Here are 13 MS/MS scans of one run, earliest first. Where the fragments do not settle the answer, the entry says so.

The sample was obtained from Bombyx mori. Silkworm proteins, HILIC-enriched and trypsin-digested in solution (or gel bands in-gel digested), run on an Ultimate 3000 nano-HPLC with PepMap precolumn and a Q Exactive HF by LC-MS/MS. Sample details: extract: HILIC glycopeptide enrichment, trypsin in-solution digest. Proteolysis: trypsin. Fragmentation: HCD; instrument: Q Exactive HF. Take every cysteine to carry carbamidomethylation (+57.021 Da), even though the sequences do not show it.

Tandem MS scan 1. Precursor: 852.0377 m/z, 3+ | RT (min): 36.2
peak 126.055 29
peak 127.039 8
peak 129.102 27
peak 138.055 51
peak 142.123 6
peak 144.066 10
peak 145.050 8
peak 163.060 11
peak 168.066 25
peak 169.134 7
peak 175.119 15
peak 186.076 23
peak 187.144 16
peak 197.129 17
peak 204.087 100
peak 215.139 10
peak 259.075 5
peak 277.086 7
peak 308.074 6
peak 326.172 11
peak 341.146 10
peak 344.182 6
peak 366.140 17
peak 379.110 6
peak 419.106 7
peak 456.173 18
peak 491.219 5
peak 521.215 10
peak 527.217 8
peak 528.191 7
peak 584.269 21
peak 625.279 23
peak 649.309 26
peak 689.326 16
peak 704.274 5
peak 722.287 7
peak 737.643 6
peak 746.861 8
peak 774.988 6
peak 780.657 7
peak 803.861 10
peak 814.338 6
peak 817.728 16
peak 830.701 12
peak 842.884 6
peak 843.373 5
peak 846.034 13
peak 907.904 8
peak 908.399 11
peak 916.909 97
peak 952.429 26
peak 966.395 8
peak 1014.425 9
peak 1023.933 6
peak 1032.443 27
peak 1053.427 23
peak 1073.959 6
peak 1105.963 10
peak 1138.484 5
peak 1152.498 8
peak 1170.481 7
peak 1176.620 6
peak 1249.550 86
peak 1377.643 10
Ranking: {"LTEM(+15.99)CAPENDKPVSDSDKGCER": 0.99}
Backbone bonds with an ion: 15 of 21
Source protein: Odorant binding protein (fmxg2I3, C0SQ80)
Peak annotations: 175.119 (y1) | 521.215 (y4) | 649.309 (y5) | 966.395 (y8) | 1053.427 (y9) | 527.217 (y9^2+) | 1152.498 (y10) | 1249.550 (y11) | 625.279 (y11^2+) | 1377.643 (y12) | 689.326 (y12^2+) | 803.861 (y14^2+) | 916.909 (y16^2+) | 952.429 (y17^2+) | 1032.443 (y18^2+) | 1105.963 (y19^2+) | 737.643 (y19^3+) | 1170.481 (y20^2+) | 780.657 (y20^3+) | 814.338 (y21^3+) | 215.139 (b2) | 344.182 (b3) | 491.219 (b4) | 722.287 (b6) | 907.904 (y16-18^2+) | 908.399 (y16-17^2+) | 1023.933 (y18-17^2+) | 1073.959 (y19-64^2+) | 1138.484 (y20-64^2+) | 197.129 (b2-18) | 326.172 (b3-18) | 704.274 (b6-18) | 187.144 (a2) | 830.701 (p-64^3+) | 846.034 (p-18^3+) | 259.075 (EM(+15.99)-18 internal) | 277.086 (EM(+15.99) internal) | 308.074 (M(+15.99)C internal) | 341.146 (PEN internal) | 379.110 (M(+15.99)CA internal) | 456.173 (PEND internal) | 584.269 (PENDK internal)

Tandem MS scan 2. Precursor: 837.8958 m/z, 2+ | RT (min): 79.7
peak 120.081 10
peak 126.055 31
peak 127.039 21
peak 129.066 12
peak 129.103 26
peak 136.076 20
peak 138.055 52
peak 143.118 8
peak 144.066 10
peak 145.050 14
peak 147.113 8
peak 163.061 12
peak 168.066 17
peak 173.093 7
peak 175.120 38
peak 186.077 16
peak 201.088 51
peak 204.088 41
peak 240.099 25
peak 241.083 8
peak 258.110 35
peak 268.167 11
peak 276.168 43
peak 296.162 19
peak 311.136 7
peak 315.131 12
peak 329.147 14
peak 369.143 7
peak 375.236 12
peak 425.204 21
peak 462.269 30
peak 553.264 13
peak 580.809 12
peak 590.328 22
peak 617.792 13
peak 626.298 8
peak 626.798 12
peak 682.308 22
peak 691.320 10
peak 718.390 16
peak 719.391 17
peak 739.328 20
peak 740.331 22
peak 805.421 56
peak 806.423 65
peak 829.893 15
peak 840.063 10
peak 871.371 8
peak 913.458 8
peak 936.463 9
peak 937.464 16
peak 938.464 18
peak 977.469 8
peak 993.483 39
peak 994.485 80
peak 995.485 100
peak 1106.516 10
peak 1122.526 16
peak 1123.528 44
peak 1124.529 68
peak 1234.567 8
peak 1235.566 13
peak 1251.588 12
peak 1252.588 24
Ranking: {"(-17.03)-QLAEQEGMSQQSVTR": 0.99}
Backbone bonds with an ion: 12 of 14
Peak annotations: 175.120 (y1) | 276.168 (y2) | 375.236 (y3) | 462.269 (y4) | 590.328 (y5) | 718.390 (y6) | 805.421 (y7) | 936.463 (y8) | 993.483 (y9) | 1122.526 (y10) | 296.162 (b3) | 425.204 (b4) | 553.264 (b5) | 682.308 (b6) | 739.328 (b7) | 268.167 (a3) | 311.136 (AEQ-18 internal) | 315.131 (QEG internal) | 329.147 (AEQ internal)

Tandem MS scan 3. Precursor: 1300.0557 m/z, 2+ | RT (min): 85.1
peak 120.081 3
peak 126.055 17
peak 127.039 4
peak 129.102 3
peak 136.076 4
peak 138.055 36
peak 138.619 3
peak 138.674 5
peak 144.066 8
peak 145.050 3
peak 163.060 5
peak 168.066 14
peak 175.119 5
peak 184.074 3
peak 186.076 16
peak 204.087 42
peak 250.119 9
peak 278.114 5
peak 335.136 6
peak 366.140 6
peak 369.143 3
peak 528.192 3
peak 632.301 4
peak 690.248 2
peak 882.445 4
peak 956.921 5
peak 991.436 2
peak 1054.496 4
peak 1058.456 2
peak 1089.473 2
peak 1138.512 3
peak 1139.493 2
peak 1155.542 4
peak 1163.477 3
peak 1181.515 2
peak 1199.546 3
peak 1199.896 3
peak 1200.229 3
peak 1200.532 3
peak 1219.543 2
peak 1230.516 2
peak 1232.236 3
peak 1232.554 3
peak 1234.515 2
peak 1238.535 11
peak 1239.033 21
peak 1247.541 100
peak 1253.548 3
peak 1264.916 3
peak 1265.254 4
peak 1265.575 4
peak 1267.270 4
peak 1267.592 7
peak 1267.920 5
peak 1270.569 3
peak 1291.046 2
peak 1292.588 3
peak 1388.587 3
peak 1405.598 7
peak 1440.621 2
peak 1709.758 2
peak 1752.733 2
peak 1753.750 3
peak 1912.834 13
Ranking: {"VSDLSDTESDASSAAGDSGIEGEDER": 0.60}
Peak annotations: 175.119 (y1) | 991.436 (y9) | 1163.477 (y11) | 1234.515 (y12) | 1752.733 (b19) | 1291.046 (p-18^2+) | 1753.750 (b19 isotope)

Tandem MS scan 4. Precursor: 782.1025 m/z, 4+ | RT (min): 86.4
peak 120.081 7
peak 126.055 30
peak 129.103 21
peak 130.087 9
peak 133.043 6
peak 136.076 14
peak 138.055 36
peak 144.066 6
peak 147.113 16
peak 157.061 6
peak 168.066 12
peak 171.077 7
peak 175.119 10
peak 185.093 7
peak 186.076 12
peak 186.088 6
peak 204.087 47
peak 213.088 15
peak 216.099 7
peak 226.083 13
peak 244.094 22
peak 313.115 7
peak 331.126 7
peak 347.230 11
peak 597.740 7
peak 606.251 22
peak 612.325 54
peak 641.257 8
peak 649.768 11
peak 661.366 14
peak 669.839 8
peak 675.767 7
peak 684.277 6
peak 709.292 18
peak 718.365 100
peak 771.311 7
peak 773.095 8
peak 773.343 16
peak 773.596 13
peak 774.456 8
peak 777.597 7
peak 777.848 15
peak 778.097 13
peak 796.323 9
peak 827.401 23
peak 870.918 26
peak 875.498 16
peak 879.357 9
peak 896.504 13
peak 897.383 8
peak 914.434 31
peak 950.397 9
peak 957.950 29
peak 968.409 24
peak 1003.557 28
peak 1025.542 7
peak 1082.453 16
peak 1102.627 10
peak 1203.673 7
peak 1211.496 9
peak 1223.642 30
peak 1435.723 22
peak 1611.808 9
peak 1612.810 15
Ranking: {"GGDGDHGISTANESSSSMPDPTEGHQNISLK": 0.99}
Backbone bonds with an ion: 15 of 30
Source protein: Glycylpeptide N-tetradecanoyltransferase (101735807, A0A8R2AJZ5)
Peak annotations: 147.113 (y1) | 347.230 (y3) | 896.504 (y8) | 1025.542 (y9) | 1223.642 (y11) | 612.325 (y11^2+) | 669.839 (y12^2+) | 1435.723 (y13) | 718.365 (y13^2+) | 827.401 (y15^2+) | 870.918 (y16^2+) | 914.434 (y17^2+) | 957.950 (y18^2+) | 709.292 (b8) | 796.323 (b9) | 968.409 (b11) | 1082.453 (b12) | 1211.496 (b13) | 606.251 (b13^2+) | 649.768 (b14^2+) | 129.103 (y1-18) | 130.087 (y1-17) | 879.357 (b10-18) | 950.397 (b11-18) | 597.740 (b13-17^2+) | 641.257 (b14-17^2+) | 684.277 (b15-18^2+) | 771.311 (b17-18^2+) | 777.597 (p-18^4+) | 777.848 (p-17^4+) | 185.093 (PD-28 internal) | 186.088 (AN internal) | 213.088 (PD internal) | 216.099 (NE-28 internal) | 226.083 (NE-18 internal) | 244.094 (NE internal) | 313.115 (NES-18 internal) | 331.126 (NES internal) | 778.097 (p-17^4+ isotope)
Probable co-eluting peptide: SNCTVQTLSGTGALR (2+, m/z 782.90): 175.119 (y1) | 661.366 (y7) | 875.498 (y9) | 1003.557 (y10) | 1102.627 (y11) | 1203.673 (y12)

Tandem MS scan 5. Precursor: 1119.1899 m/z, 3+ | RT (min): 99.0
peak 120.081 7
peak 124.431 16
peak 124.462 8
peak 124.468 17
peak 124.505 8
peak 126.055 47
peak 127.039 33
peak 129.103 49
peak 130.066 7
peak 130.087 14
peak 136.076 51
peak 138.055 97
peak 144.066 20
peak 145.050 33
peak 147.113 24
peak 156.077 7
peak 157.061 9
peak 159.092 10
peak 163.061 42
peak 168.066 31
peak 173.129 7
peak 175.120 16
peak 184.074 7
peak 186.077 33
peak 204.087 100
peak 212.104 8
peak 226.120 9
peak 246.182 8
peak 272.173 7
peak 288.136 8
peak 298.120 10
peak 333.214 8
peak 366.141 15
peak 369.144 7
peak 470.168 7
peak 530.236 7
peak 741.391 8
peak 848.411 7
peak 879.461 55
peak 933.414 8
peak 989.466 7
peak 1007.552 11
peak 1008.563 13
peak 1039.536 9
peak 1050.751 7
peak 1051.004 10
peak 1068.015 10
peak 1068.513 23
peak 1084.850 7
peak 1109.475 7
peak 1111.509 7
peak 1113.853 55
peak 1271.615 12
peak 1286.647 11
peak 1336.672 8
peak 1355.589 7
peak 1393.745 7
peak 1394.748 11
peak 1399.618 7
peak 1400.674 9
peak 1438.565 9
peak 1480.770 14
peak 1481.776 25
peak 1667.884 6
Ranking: {"EWGDAQEHATNESYASVSGTDIKPQSAYSVK": 0.60}
Peak annotations: 147.113 (y1) | 246.182 (y2) | 333.214 (y3) | 879.461 (y8) | 1007.552 (y9) | 1393.745 (y13) | 1480.770 (y14) | 129.103 (y1-18) | 130.087 (y1-17) | 298.120 (b2-18) | 470.168 (b4-18) | 1438.565 (b13-17) | 288.136 (a2) | 136.076 (imm(Y)) | 159.092 (imm(W)) | 1008.563 (y9 isotope) | 1394.748 (y13 isotope) | 1481.776 (y14 isotope)

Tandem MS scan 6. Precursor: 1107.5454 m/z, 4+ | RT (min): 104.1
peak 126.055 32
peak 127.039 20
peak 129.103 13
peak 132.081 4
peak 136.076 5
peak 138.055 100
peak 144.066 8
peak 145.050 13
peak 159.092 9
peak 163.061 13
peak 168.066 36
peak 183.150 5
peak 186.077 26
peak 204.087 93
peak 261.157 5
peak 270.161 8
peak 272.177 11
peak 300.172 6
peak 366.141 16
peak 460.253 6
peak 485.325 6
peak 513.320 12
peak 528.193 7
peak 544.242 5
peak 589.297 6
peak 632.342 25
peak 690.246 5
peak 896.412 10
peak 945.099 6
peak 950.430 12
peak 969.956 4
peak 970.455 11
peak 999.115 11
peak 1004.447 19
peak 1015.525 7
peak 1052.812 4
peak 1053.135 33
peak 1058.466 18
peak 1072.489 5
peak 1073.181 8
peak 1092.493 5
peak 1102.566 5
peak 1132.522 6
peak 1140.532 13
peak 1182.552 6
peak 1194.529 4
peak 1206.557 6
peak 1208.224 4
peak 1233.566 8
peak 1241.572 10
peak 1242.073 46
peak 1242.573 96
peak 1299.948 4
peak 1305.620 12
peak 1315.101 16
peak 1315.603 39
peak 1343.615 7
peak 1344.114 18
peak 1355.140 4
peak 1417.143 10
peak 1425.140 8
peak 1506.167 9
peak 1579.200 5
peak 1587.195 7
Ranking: {"KVVWPPVPETNGYHNPQQQSPVYDNNAQHSPSAQPPYQK": 0.60}
Peak annotations: 632.342 (y5) | 1015.525 (y9) | 1102.566 (y10) | 1242.573 (y22^2+) | 1355.140 (y24^2+) | 1132.522 (y30^3+) | 1305.620 (y35^3+) | 513.320 (b4) | 129.103 (y1-18) | 485.325 (a4) | 136.076 (imm(Y)) | 159.092 (imm(W))

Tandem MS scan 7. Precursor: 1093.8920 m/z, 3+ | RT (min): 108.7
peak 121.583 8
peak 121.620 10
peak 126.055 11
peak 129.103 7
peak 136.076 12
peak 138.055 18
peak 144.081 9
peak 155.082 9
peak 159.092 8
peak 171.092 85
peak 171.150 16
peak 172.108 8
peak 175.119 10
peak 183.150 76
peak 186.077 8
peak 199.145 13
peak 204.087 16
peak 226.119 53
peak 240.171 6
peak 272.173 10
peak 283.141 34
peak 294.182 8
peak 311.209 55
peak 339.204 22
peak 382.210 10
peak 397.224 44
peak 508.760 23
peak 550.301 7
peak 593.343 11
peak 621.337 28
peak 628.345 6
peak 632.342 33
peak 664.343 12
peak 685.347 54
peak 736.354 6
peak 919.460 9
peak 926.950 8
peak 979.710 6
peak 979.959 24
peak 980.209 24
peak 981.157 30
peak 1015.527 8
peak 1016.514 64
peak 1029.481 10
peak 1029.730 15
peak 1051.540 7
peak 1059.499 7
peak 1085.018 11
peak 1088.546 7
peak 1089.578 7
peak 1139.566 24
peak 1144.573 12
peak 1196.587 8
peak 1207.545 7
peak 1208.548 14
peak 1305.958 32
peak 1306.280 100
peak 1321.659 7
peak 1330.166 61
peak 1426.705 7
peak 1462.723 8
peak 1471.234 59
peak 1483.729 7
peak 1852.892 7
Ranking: {"AGPIPGQPGLNPQSLGPQSGPGQGAPPHPGQMPR": 0.90}
Backbone bonds with an ion: 14 of 33
Peak annotations: 175.119 (y1) | 272.173 (y2) | 685.347 (y6) | 919.460 (y8) | 1016.514 (y9) | 508.760 (y9^2+) | 1144.573 (y11) | 1426.705 (y14) | 1483.729 (y15) | 1852.892 (y19) | 926.950 (y19^2+) | 1139.566 (y23^2+) | 1196.587 (y24^2+) | 1330.166 (y27^2+) | 1471.234 (y30^2+) | 226.119 (b3) | 339.204 (b4) | 621.337 (b7) | 1321.659 (y27-17^2+) | 1462.723 (y30-17^2+) | 311.209 (a4) | 593.343 (a7) | 283.141 (PGQ internal) | 382.210 (PGLN internal) | 550.301 (PGQPGL internal)

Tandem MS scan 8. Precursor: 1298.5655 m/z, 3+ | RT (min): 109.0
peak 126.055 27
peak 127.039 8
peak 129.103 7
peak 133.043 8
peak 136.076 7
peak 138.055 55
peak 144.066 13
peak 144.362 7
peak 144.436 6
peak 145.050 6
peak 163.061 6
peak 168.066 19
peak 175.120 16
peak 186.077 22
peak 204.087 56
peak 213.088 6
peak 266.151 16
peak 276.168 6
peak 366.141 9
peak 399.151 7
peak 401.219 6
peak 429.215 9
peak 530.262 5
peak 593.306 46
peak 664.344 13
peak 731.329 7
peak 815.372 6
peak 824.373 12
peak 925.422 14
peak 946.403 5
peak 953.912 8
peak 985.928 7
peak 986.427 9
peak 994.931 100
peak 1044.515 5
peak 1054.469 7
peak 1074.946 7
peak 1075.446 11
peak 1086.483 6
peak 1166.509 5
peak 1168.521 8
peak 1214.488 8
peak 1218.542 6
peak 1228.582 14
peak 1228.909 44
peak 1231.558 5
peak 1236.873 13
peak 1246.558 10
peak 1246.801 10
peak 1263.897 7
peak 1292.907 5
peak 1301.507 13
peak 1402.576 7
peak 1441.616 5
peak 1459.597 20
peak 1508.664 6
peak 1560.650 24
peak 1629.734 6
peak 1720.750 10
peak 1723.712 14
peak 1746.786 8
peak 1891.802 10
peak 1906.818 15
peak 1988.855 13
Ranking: {"ADPNGEGPAALHVEQCVCPPAYTGTSCETCAPGYTR": 0.90}
Backbone bonds with an ion: 15 of 35
Peak annotations: 175.120 (y1) | 276.168 (y2) | 593.306 (y5) | 664.344 (y6) | 824.373 (y7) | 925.422 (y8) | 1054.469 (y9) | 1214.488 (y10) | 1402.576 (y12) | 1459.597 (y13) | 1560.650 (y14) | 1723.712 (y15) | 1891.802 (y17) | 946.403 (y17^2+) | 1988.855 (y18) | 994.931 (y18^2+) | 1074.946 (y19^2+) | 1246.558 (b24^2+) | 985.928 (y18-18^2+) | 213.088 (DP internal) | 266.151 (PPA internal) | 429.215 (PPAY internal) | 530.262 (PPAYT internal) | 133.043 (imm(C(cam))) | 136.076 (imm(Y)) | 986.427 (y18-18^2+ isotope) | 1075.446 (y19^2+ isotope)

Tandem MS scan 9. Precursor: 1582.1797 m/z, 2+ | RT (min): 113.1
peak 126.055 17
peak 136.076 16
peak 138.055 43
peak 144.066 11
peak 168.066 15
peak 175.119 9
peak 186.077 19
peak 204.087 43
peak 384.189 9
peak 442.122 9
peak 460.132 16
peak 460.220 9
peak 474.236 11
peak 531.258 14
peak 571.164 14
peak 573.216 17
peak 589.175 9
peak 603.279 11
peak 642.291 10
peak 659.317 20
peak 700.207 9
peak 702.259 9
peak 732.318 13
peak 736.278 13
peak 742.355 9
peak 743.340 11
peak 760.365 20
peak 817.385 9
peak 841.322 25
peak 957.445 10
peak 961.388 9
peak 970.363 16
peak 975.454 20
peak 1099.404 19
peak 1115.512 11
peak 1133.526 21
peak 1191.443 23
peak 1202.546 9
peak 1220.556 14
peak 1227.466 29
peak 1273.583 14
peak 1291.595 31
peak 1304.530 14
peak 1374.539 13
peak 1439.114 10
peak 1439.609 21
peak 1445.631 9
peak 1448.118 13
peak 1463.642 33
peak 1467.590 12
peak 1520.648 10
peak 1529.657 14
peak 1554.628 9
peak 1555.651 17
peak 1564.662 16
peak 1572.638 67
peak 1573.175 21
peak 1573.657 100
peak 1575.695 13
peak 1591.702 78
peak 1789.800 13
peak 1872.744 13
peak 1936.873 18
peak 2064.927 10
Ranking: {"FPTNAGATGGTGTSAGDQPTFQEEGGDDDLYS": 0.99}
Backbone bonds with an ion: 16 of 31
Source protein: vesicle-fusing ATPase (ter94, Q2V0H5)
Peak annotations: 841.322 (y8) | 970.363 (y9) | 1099.404 (y10) | 1227.466 (y11) | 1374.539 (y12) | 1572.638 (y14) | 1872.744 (y17) | 460.220 (b4) | 531.258 (b5) | 659.317 (b7) | 760.365 (b8) | 817.385 (b9) | 975.454 (b11) | 1133.526 (b13) | 1220.556 (b14) | 1291.595 (b15) | 1463.642 (b17) | 1591.702 (b18) | 1789.800 (b20) | 1936.873 (b21) | 2064.927 (b22) | 1554.628 (y14-18) | 642.291 (b7-17) | 742.355 (b8-18) | 743.340 (b8-17) | 957.445 (b11-18) | 1115.512 (b13-18) | 1202.546 (b14-18) | 1273.583 (b15-18) | 1445.631 (b17-18) | 1573.175 (p-18^2+) | 1573.657 (p-17^2+) | 384.189 (PTNA internal) | 474.236 (QPTF internal) | 603.279 (PTFQE internal) | 732.318 (PTFQEE internal) | 136.076 (imm(Y))

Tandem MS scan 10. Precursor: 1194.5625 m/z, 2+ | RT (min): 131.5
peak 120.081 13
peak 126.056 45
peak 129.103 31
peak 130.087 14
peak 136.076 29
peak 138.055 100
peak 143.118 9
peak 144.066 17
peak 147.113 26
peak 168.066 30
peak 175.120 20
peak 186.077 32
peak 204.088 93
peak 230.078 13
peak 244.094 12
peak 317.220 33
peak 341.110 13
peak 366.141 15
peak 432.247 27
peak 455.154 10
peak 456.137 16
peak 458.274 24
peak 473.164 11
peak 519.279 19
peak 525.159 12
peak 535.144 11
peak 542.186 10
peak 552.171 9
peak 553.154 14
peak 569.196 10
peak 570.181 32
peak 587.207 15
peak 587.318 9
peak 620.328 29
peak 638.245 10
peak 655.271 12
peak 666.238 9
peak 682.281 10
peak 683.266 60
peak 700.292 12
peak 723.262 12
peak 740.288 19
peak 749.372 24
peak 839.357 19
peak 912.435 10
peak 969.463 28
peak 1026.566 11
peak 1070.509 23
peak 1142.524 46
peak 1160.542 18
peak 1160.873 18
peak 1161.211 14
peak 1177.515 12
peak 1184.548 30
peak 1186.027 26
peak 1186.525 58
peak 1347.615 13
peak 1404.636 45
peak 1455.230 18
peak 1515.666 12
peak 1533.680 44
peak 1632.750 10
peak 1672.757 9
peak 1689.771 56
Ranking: {"QDNDNIGVEGYNTGYETSNGIK": 0.90}
Backbone bonds with an ion: 6 of 21
Source protein: LCP18 (692371, O96052)
Peak annotations: 147.113 (y1) | 317.220 (y3) | 244.094 (b2) | 473.164 (b4) | 587.207 (b5) | 700.292 (b6) | 129.103 (y1-18) | 130.087 (y1-17) | 1515.666 (y14-17) | 341.110 (b3-17) | 455.154 (b4-18) | 456.137 (b4-17) | 569.196 (b5-18) | 570.181 (b5-17) | 682.281 (b6-18) | 683.266 (b6-17) | 740.288 (b7-17) | 839.357 (b8-17) | 1186.027 (p-17^2+) | 136.076 (imm(Y)) | 1186.525 (p-17^2+ isotope)

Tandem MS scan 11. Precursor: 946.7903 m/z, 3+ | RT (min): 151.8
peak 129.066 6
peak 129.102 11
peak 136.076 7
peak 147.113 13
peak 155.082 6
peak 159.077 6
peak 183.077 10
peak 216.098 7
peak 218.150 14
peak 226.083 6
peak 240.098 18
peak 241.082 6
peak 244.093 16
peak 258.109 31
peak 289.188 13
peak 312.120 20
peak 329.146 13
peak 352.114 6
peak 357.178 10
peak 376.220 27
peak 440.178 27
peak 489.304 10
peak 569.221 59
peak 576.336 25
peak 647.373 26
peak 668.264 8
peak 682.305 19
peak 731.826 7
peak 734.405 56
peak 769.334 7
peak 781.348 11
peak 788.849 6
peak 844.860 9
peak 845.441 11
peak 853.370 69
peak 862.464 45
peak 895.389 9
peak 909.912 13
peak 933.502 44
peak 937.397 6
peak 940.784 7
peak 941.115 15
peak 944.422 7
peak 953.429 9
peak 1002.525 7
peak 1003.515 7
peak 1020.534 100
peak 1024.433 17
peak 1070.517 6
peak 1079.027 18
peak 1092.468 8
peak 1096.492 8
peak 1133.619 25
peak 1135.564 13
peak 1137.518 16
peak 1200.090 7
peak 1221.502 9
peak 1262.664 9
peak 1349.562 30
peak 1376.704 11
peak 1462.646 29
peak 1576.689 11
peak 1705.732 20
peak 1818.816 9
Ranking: {"(-17.03)-QAEQELSDAHEQLNELSAQSASLSAAK": 0.99}
Backbone bonds with an ion: 23 of 26
Peak annotations: 147.113 (y1) | 218.150 (y2) | 289.188 (y3) | 376.220 (y4) | 489.304 (y5) | 576.336 (y6) | 647.373 (y7) | 734.405 (y8) | 862.464 (y9) | 933.502 (y10) | 1020.534 (y11) | 1133.619 (y12) | 1262.664 (y13) | 1376.704 (y14) | 1079.027 (y21^2+) | 1135.564 (y22^2+) | 1200.090 (y23^2+) | 183.077 (b2) | 312.120 (b3) | 440.178 (b4) | 569.221 (b5) | 682.305 (b6) | 769.334 (b7) | 1092.468 (b10) | 1221.502 (b11) | 1349.562 (b12) | 1462.646 (b13) | 731.826 (b13^2+) | 1576.689 (b14) | 788.849 (b14^2+) | 1705.732 (b15) | 853.370 (b15^2+) | 1818.816 (b16) | 909.912 (b16^2+) | 953.429 (b17^2+) | 1096.492 (b20^2+) | 129.102 (y1-18) | 845.441 (y9-17) | 1002.525 (y11-18) | 1003.515 (y11-17) | 1070.517 (y21-17^2+) | 937.397 (b9-18) | 844.860 (b15-17^2+) | 944.422 (b17-18^2+) | 155.082 (a2) | 940.784 (p-18^3+) | 941.115 (p-17^3+) | 159.077 (SA internal) | 216.098 (QS internal) | 226.083 (NE-18 internal) | 240.098 (EQ-18 internal) | 244.093 (NE internal) | 258.109 (EQ internal) | 329.146 (AEQ internal) | 357.178 (LNE internal)

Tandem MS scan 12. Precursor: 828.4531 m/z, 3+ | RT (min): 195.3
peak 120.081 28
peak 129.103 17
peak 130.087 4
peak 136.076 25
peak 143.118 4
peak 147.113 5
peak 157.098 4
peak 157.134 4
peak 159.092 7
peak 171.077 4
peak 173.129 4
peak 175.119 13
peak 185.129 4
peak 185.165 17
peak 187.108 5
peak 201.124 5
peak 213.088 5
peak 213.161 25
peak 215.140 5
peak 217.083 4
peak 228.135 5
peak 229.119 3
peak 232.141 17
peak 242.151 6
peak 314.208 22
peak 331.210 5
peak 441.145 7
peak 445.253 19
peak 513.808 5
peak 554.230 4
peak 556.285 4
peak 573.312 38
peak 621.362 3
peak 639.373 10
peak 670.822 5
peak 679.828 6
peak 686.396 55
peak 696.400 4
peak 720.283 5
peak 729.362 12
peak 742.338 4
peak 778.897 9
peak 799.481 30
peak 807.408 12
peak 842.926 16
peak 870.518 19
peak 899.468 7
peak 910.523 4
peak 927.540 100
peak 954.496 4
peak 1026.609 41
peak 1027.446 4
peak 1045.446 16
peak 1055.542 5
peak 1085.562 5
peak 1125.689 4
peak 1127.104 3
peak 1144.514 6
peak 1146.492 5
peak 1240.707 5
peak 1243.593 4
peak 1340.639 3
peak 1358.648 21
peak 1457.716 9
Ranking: {"VLTPDLGGSNTSTDVVGAILQNVGR": 0.99}
Backbone bonds with an ion: 18 of 24
Source protein: Isocitrate dehydrogenase (100329146, D2Y061)
Peak annotations: 175.119 (y1) | 232.141 (y2) | 331.210 (y3) | 445.253 (y4) | 573.312 (y5) | 686.396 (y6) | 799.481 (y7) | 870.518 (y8) | 927.540 (y9) | 1026.609 (y10) | 513.808 (y10^2+) | 1240.707 (y12) | 1085.562 (y22^2+) | 213.161 (b2) | 314.208 (b3) | 639.373 (b6) | 696.400 (b7) | 954.496 (b10) | 1055.542 (b11) | 1358.648 (b14) | 1457.716 (b15) | 556.285 (y5-17) | 621.362 (b6-18) | 1340.639 (b14-18) | 185.165 (a2) | 129.103 (VG-28 internal) | 157.098 (VG internal) | 157.134 (AI-28 internal) | 185.129 (AI internal) | 201.124 (DL-28 internal) | 213.088 (PD internal) | 215.140 (LT internal) | 217.083 (TD internal) | 228.135 (LGG internal) | 229.119 (DL internal) | 242.151 (LQ internal)

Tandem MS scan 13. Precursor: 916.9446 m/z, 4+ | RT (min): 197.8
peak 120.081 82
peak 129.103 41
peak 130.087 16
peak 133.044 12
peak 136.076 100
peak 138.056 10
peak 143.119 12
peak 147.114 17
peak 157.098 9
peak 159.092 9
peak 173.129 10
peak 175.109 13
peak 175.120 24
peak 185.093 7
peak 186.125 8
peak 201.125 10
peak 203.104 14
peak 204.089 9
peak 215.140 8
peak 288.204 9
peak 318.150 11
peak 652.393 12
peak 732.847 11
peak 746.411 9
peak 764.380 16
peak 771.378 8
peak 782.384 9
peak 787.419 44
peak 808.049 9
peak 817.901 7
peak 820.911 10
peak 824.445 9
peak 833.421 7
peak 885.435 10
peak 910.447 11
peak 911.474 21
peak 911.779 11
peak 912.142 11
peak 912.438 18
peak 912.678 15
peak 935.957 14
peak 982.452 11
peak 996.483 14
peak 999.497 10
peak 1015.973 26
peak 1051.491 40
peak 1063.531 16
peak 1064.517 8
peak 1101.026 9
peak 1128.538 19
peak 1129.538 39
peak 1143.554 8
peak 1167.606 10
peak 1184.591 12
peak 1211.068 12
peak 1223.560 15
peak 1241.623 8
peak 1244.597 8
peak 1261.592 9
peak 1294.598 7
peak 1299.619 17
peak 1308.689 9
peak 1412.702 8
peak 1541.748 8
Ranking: {"TTSGKPFNYFTYGVACTEVEIDCLSGDHQVLR": 0.99}
Backbone bonds with an ion: 21 of 31
Peak annotations: 175.120 (y1) | 288.204 (y2) | 652.393 (y5) | 824.445 (y7) | 911.474 (y8) | 1184.591 (y10) | 1299.619 (y11) | 1412.702 (y12) | 1541.748 (y13) | 771.378 (y13^2+) | 820.911 (y14^2+) | 885.435 (y15^2+) | 935.957 (y16^2+) | 1015.973 (y17^2+) | 1051.491 (y18^2+) | 1101.026 (y19^2+) | 1129.538 (y20^2+) | 1211.068 (y21^2+) | 1261.592 (y22^2+) | 203.104 (b2) | 833.421 (b8) | 996.483 (b9) | 1143.554 (b10) | 1244.597 (b11) | 732.847 (b13^2+) | 782.384 (b14^2+) | 817.901 (b15^2+) | 185.093 (b2-18) | 175.109 (a2) | 912.438 (p-18^4+) | 912.678 (p-17^4+) | 129.103 (GV-28 internal) | 157.098 (GV internal) | 173.129 (LS-28 internal) | 186.125 (GK internal) | 201.125 (LS internal) | 120.081 (imm(F)) | 133.044 (imm(C(cam))) | 136.076 (imm(Y))
Probable co-eluting peptide: AYHEQLSVAEITNACFEPANQMVK (3+, m/z 917.45): 147.114 (y1) | 787.419 (y7) | 999.497 (b9) | 1063.531 (y9) | 1128.538 (b10) | 1223.560 (y10) | 1241.623 (b11) | 1294.598 (y11)